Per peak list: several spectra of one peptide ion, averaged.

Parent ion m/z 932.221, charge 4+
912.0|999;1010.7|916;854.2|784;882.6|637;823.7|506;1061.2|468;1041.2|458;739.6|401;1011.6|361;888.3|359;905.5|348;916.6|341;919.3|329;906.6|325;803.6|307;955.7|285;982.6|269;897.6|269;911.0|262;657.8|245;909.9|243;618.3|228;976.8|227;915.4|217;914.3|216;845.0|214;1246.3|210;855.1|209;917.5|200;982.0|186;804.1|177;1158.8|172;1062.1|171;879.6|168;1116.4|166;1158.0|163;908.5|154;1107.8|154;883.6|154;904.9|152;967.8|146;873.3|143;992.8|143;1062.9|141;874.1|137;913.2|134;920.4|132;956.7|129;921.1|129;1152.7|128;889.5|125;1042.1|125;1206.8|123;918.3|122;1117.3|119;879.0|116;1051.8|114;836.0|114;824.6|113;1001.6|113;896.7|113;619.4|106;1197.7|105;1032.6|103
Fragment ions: b12 2+ (739.6); b13 2+ (803.6); y15 2+ (823.7); b14 2+ (854.2); b15 2+ (882.6); y16 2+ (888.3); b17 2+ or b26 3+ (976.8); y18 2+ (982.0); y19 2+ (1010.7); b18 2+ (1041.2); y20 2+ (1061.2); y22 2+ (1206.8); b22 2+ (1246.3)
Peptide: VHPLHDFILELYQTGSTEPVDVPPELC(cam)HGIQGK
Conf.: very likely
Modifications: carbamidomethylation on C27
Formula: C168H257N43O51S
Calculated mass: 3724.8559 Da
Intensity explained: 36%
Bonds covered: 8 of 32
Order not shown by the fragments: V1-L11, S16-T17, P19-V22, P23-K33

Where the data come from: The material is from Rattus norvegicus. The fragmentation method was CID. Fragment tolerance: 0.5 m/z.